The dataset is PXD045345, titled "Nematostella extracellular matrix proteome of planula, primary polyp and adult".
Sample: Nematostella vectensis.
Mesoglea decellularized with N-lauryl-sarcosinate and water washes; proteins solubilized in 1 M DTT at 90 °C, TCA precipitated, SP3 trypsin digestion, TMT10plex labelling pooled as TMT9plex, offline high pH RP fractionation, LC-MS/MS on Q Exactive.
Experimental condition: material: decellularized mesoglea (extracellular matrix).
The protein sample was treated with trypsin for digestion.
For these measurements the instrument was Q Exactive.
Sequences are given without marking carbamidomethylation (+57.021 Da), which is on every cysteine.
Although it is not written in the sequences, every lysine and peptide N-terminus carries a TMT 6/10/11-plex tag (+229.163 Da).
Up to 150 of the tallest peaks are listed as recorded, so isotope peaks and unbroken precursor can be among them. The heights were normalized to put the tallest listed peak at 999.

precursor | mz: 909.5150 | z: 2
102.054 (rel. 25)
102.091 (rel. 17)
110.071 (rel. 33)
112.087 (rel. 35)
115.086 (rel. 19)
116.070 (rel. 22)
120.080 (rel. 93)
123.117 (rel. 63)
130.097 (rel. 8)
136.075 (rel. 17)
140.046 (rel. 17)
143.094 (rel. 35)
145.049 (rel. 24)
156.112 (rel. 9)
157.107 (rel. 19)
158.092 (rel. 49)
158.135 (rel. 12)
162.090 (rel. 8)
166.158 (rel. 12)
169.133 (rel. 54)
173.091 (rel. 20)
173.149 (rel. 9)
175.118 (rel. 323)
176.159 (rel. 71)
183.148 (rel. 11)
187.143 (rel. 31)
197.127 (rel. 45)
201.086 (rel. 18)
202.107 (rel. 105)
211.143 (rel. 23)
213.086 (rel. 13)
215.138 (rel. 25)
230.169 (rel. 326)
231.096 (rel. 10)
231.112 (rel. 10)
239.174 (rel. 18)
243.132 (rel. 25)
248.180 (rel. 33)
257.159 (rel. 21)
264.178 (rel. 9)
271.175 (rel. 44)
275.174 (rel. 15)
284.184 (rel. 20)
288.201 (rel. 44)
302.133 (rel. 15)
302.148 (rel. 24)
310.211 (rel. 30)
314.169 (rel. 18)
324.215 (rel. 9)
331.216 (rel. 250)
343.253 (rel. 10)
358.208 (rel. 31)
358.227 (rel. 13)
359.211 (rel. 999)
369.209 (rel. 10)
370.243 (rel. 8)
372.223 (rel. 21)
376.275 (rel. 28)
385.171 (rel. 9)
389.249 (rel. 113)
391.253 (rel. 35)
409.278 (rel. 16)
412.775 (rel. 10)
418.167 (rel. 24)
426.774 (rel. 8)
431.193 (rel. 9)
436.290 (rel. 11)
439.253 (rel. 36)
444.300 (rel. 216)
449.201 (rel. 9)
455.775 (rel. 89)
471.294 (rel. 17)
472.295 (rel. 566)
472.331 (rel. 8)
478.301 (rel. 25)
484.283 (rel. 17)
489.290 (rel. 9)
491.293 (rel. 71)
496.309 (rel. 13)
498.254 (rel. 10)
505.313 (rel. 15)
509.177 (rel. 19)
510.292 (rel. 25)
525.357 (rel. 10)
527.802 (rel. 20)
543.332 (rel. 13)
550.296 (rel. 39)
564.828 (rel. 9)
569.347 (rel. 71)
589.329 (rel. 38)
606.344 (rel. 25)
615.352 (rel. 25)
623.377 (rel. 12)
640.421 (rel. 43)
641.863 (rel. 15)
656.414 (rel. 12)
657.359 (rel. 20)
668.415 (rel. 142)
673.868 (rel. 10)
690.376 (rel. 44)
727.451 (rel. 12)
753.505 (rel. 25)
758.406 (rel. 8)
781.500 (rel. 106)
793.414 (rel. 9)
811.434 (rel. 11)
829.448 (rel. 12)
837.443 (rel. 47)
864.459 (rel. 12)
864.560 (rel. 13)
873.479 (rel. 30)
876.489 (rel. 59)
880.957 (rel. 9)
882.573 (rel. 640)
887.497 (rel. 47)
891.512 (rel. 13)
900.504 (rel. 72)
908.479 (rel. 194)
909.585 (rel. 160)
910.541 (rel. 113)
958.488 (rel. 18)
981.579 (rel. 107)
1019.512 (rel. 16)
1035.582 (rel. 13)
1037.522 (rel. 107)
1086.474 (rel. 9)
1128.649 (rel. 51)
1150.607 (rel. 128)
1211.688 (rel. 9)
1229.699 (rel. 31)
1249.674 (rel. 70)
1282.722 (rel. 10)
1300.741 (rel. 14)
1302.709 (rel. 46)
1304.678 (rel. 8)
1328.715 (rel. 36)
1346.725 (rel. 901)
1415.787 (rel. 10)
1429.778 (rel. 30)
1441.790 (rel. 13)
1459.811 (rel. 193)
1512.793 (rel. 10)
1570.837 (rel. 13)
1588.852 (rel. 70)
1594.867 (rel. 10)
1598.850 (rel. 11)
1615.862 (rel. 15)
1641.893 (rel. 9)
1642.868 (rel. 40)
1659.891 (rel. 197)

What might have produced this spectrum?
ELPVLEAFTAETLR
Est. probability: 0.99

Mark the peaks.
b1 (359.211), y12 (1346.725), b2 (472.295), intact tag (230.169), y1 (175.118), a1 (331.216), a2 (444.300), y13 (1459.811), b4 (668.415), y10 (1150.607), y3 (389.249), y9 (1037.522), b7 (981.579), b5 (781.500), immonium F (120.080), prec-H2O 2+ (900.504), b3 (569.347), y11 (1249.674), int PV-CO (169.133), b8 (1128.649), y1-NH3 (158.092), y7 (837.443), int PV (197.127), y2-NH3 (271.175), y6 (690.376), y2 (288.201), a4 (640.421), y5 (589.329), int PVLE (439.253), y12-H2O (1328.715), immonium R-NH3 (112.087), b9 (1229.699), int TL-CO (187.143), int LPV (310.211), b11 (1429.778), immonium E (102.054), int TL (215.138), a5 (753.505), int PVLEA (510.292), int LE (243.132), int LP (211.143), y3-NH3 (372.223), int PVLEAF (657.359), int TA (173.091), y1-H2O (157.107), int EA (201.086), int LEA (314.169), y9-H2O (1019.512), int TAE (302.133), b10 (1300.741), y13-H2O (1441.790), int ET-H2O (213.086), int LP-CO (183.148), int ET (231.096), b10-H2O (1282.722), y12 2+ (673.868), int EAFT (449.201), b9-H2O (1211.688)

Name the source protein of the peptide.
Cytochrome P450 (NEMVEDRAFT_v1g238893, A7RK94), residues 346 to 359.

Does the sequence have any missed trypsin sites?
No missed sites.

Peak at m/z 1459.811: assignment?
m/z 1459.811, ion y13, the last 13 residues (LPVLEAFTAETLR), charge 1+.

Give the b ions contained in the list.
b1, b2, b3, b4, b5, b7, b8, b9, b10 and b11.